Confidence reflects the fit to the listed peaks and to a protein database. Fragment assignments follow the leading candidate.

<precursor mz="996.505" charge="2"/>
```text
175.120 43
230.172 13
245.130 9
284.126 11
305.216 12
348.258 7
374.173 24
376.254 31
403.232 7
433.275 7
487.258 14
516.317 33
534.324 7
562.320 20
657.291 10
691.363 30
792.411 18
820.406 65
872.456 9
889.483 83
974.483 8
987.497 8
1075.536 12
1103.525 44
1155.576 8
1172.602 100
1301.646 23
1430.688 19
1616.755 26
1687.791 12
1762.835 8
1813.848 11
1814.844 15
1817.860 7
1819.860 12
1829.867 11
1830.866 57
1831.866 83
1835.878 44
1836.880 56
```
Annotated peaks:
175.120: y1 +R
403.232: y3 +VE
516.317: y4 +I
889.483: y7 +PFE
1172.602: y10 +PGE
1301.646: y11 +E
1430.688: y12 +E
1616.755: y14 +GE
376.254: b1 +(tmtpro)-A
433.275: b2 +G
562.320: b3 +E
691.363: b4 +E
820.406: b5 +E
974.483: b7 +PG
1103.525: b8 +E
872.456: y7-NH3
1155.576: y10-NH3
348.258: a1
534.324: a3
792.411: a5
1075.536: a8
987.497: precursor-H2O++
245.130: internal-PF
284.126: internal-EPG
374.173: internal-EPF
487.258: internal-PFEI
657.291: internal-PGEPFE
305.216: cleaved tag
Best hit: (tmtpro)-AGEEEPGEPFEIVER, secure, 99%
Modifications: a TMTpro tag on the N-terminus | Molecular formula: C81[13C]7H135N19[15N]2O31 | Calculated mass: 1990.9808 Da | Bonds covered: 10 of 14 | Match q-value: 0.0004 | Source protein: Ankyrin-2 (Ank2, Q8C8R3) | Protein positions: 1507-1521 | Taxon: Mus musculus | Precursor neutral mass: 1990.995 Da | Order not shown by the fragments: P6-G7, P9-E11, V13-E14

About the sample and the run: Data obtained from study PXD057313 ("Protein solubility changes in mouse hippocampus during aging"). The sample was taken from Mus musculus. The sample: run type: fraction series; material: hippocampus; fraction: 7. The digest was prepared with trypsin. Acquisition: HCD on Orbitrap Exploris 480.